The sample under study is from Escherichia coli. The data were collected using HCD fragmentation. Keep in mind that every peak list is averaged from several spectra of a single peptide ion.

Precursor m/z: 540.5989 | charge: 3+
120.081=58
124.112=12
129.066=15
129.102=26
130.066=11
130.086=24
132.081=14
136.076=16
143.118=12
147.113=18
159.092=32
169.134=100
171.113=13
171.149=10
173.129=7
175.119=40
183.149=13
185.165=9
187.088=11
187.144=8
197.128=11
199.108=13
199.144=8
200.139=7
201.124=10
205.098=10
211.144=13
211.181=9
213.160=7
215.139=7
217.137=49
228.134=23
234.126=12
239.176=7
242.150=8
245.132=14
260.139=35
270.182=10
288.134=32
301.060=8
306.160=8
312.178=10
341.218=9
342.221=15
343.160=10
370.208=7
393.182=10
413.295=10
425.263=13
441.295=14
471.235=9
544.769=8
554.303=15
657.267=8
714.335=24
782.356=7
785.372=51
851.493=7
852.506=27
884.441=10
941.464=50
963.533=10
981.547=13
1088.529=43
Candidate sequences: {"LMTWFGVAC[+57.0215]ELHR": "99%"}
Mods: carbamidomethylation on C9; Elemental formula: C73H110N20O18S2; From protein: Probable hydrolase YcaC (ycaC, P21367); Protein positions: 162-174; Order taken from the database: L1-M2, T3-W4
What each peak is:
120.081 → immonium F
159.092 → immonium W
175.119 → y1
217.137 → a2
228.134 → internal-GVA
245.132 → b2
312.178 → y2
425.263 → y3
471.235 → y8++
544.769 → y9++
554.303 → y4
714.335 → y5
785.372 → y6
884.441 → y7
941.464 → y8
1088.529 → y9